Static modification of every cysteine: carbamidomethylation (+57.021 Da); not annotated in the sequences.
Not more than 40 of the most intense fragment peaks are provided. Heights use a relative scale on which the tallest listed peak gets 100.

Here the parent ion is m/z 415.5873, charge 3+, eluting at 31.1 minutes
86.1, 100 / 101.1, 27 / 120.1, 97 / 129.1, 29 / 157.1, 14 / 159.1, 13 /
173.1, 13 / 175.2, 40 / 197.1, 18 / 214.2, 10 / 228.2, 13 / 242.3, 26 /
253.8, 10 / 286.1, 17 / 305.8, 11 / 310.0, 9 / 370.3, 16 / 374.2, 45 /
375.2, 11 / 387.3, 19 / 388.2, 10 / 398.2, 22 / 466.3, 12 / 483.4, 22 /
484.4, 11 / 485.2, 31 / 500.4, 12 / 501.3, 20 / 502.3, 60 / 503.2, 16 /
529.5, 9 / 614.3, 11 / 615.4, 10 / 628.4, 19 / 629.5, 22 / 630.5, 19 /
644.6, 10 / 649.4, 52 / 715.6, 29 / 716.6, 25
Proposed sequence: IKQILFQAQR
How sure: confident
Modifications: none
Precursor mass error: -0.0 ppm
Explained intensity: 54%
Observed mass: 1243.740 Da
Stretches of unproven order: I1-K2, A8-Q9
Peak labels: immonium L/I 86.1; immonium F 120.1; y1-H2O 157.1; y1 175.2; a2 214.2; b2 242.3; b3 370.3; y3 374.2; y3 isotope 375.2; b4-NH3 466.3; b4 483.4; y4 502.3; y4 isotope 503.2; y5 649.4

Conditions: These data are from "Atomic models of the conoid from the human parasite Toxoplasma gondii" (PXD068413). The analysed material came from Toxoplasma gondii. Digestion protease: trypsin. Measured on Orbitrap Eclipse. Fragment tolerance: 0.5 m/z.